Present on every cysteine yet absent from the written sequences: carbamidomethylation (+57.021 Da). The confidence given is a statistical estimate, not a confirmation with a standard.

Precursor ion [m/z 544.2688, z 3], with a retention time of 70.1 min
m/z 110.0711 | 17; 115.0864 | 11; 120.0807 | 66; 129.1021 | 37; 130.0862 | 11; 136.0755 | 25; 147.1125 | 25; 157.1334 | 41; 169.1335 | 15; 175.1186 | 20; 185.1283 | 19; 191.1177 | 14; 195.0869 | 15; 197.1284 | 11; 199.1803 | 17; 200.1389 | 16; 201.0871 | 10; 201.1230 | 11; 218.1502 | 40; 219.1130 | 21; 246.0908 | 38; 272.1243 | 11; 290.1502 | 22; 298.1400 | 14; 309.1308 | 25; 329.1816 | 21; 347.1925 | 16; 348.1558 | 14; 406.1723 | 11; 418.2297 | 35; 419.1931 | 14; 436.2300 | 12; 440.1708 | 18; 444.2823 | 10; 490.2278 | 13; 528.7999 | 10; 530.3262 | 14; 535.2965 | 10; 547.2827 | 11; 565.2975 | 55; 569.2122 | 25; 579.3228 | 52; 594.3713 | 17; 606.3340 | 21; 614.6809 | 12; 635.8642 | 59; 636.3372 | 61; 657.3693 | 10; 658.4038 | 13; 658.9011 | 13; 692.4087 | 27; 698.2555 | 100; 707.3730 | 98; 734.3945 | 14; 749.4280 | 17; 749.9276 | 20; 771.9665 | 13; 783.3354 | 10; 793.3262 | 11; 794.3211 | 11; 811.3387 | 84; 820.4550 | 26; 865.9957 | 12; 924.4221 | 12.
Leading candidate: GHNMEELLAAFAEAK
Certainty: almost certain
Calculated monoisotopic mass: 1629.7821 Da | Backbone bonds with an ion: 13 of 14 | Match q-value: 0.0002 | Observed mass: 1629.785 Da
Marked peaks: b(6)+ 698.26, y(7)+ 707.37, b(7)+ 811.34, F immonium 120.08, y(6)+ 636.34, y(5)+ 565.30, internal LA-CO 157.13, y(2)+ 218.15, internal NM 246.09, y(1)-H2O+ 129.10, y(4)+ 418.23, y(8)+ 820.46, b(3)+ 309.13, y(1)+ 147.11, b(5)+ 569.21, internal AAF 290.15, y(3)-H2O+ 329.18, internal AF 219.11, internal LA 185.13, b(4)+ 440.17, H immonium 110.07, y(2)-H2O+ 200.14, y(3)+ 347.19, b(2)+ 195.09, internal AF-CO 191.12, internal AFAE 419.19, internal FAE 348.16, b(8)+ 924.42, b(7)-H2O+ 793.33, b(7)++ 406.17, y(1)-NH3+ 130.09, y(5)-H2O+ 547.28, y(2)-NH3+ 201.12, internal AEA 272.12, internal AE 201.09

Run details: Proteolytic enzyme: trypsin. Which instrument and fragmentation? Orbitrap Exploris 480 and HCD.